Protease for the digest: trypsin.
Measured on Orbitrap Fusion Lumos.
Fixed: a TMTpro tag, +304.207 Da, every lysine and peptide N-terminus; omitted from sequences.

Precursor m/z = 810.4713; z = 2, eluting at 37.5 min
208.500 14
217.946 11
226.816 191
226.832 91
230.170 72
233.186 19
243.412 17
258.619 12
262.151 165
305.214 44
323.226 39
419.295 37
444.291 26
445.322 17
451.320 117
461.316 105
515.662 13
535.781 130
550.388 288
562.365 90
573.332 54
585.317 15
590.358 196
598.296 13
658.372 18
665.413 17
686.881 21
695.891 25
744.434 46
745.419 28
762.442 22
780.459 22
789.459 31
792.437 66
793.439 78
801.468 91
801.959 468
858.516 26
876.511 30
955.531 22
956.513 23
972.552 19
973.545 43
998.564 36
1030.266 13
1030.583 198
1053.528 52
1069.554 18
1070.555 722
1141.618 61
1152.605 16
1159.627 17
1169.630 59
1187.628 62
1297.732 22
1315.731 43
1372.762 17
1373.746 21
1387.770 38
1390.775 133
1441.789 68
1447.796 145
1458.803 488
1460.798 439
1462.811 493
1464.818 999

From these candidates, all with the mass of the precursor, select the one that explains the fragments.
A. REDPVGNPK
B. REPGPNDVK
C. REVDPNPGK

B, which is REPGPNDVK. Matched b and y fragment ions: 7 for A, 14 for B and 7 for C.

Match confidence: very strong
Fragment assignments:
  1070.555 b7
  801.959 precursor-17(2+)
  550.388 y2
  1030.583 y7
  590.358 b2
  535.781 b7(2+)
  451.320 y1
  461.316 b1
  801.468 precursor-18(2+)
  562.365 a2
  1141.618 y8-18
  1169.630 b8
  573.332 b2-17
  1053.528 b7-17
  744.434 b4
  305.214 intact tag
  876.511 y5
  955.531 b6
  665.413 y3
  1159.627 y8
  1152.605 b8-17
  585.317 b8(2+)